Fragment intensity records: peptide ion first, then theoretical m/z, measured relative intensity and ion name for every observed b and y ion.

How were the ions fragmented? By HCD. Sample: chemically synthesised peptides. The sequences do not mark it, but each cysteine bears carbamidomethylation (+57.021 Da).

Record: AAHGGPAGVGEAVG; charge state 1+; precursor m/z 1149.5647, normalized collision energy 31
280.140 230 b3
337.162 190 b4
394.183 340 b5
491.236 60 b6
562.273 430 b7
588.299 40 y7
619.295 559 b8
718.363 999 b9
756.389 260 y9
775.385 210 b10
813.410 180 y10
870.432 150 y11
904.427 539 b11
975.464 589 b12
1007.490 659 y12
1074.533 500 b13
1078.528 60 y13

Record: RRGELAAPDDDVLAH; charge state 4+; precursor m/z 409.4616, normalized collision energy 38
156.077 999 y1
227.114 380 y2
250.140 200 b4(2+)
306.682 140 b5(2+)
340.198 230 y3
342.201 539 b6(2+)
377.720 689 b7(2+)
426.246 30 b8(2+)
439.266 60 y4
483.759 260 b9(2+)
499.274 10 b4
541.273 150 b10(2+)
554.293 30 y5
598.786 100 b11(2+)
612.358 30 b5
683.395 70 b6
754.432 30 b7

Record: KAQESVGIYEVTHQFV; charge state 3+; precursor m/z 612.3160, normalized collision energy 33
110.071 280 imm. H
118.086 500 y1
200.139 30 b2
265.155 190 y2
322.174 20 b6(2+)
328.198 50 b3
350.685 70 b7(2+)
365.698 30 y6(2+)
393.213 100 y3
407.227 20 b8(2+)
457.241 90 b4
488.759 50 b9(2+)
511.751 50 y8(2+)
530.272 250 y4
544.273 160 b5
553.280 20 b10(2+)
568.293 20 y9(2+)
631.320 300 y5
643.341 170 b6
700.362 999 b7
721.867 80 b13(2+)
730.388 529 y6
785.897 340 b14(2+)
813.446 849 b8
859.431 330 y7
976.510 110 b9
1022.494 170 y8
1105.552 90 b10
1204.621 30 b11
1305.668 30 b12

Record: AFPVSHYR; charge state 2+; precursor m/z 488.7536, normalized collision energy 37
175.119 180 y1
219.113 60 b2
281.640 70 y4(2+)
331.174 50 y5(2+)
338.182 80 y2
379.701 270 y6(2+)
475.241 110 y3
562.273 999 y4
661.342 519 y5
758.394 769 y6

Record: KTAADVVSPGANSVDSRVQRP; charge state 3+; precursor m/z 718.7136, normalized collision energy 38
116.071 82 y1
230.150 115 b2
244.129 98 b5(2+)
272.172 82 y2
301.187 66 b3
328.204 49 y5(2+)
371.720 753 y6(2+)
372.224 344 b4
400.230 82 y3
487.251 147 b5
499.299 98 y4
522.283 197 y9(2+)
579.305 66 y10(2+)
586.320 82 b6
614.823 49 y11(2+)
643.334 213 y12(2+)
685.388 66 b7
691.860 835 y13(2+)
735.376 999 y14(2+)
742.432 393 y6
772.420 82 b8
784.911 803 y15(2+)
834.445 622 y16(2+)
857.459 49 y7
891.958 492 y17(2+)
927.477 311 y18(2+)
962.995 475 y19(2+)
1013.519 311 y20(2+)
1382.714 66 y13

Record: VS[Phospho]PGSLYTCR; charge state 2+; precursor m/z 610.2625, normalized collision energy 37
175.119 210 y1
267.074 80 b2
335.150 70 y2
436.197 260 y3
477.229 80 y8(2+)
599.261 719 y4
712.345 400 y5
799.377 480 y6
856.398 999 y7
953.451 290 y8

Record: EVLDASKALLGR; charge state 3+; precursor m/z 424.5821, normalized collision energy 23
173.116 30 y3(2+)
175.119 10 y1
229.118 140 b2
229.658 30 y4(2+)
232.140 120 y2
329.224 30 y6(2+)
345.224 320 y3
372.740 170 y7(2+)
408.259 450 y8(2+)
458.309 120 y4
465.772 999 y9(2+)
522.314 939 y10(2+)
529.346 170 y5
571.848 40 y11(2+)
657.441 10 y6

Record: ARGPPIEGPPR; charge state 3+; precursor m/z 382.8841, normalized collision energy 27
175.119 150 y1
185.116 90 y3(2+)
191.614 310 b4(2+)
213.627 30 y4(2+)
228.146 30 b2
240.140 999 b5(2+)
272.172 170 y2
285.167 150 b3
296.682 20 b6(2+)
361.203 20 b7(2+)
369.224 210 y3
382.220 400 b4
426.246 959 y4
479.272 30 b5
555.289 969 y5
592.357 300 b6
668.373 60 y6
721.399 30 b7
765.425 10 y7
778.421 10 b8

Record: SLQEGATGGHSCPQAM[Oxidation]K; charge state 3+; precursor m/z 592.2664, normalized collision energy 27
147.113 40 y1
201.123 390 b2
294.148 40 y2
295.652 10 y5(2+)
329.182 160 b3
365.185 40 y3
458.225 90 b4
487.713 40 y8(2+)
513.236 10 b11(2+)
515.246 10 b5
516.224 40 y9(2+)
544.734 230 y10(2+)
590.297 130 y5
595.258 440 y11(2+)
630.777 170 y12(2+)
659.287 939 y13(2+)
687.331 10 b7
705.807 30 b14(2+)
723.809 999 y14(2+)
750.327 40 y6
787.838 759 y15(2+)
837.359 70 y7
974.418 20 y8
1031.440 20 y9
1088.461 40 y10
1189.509 20 y11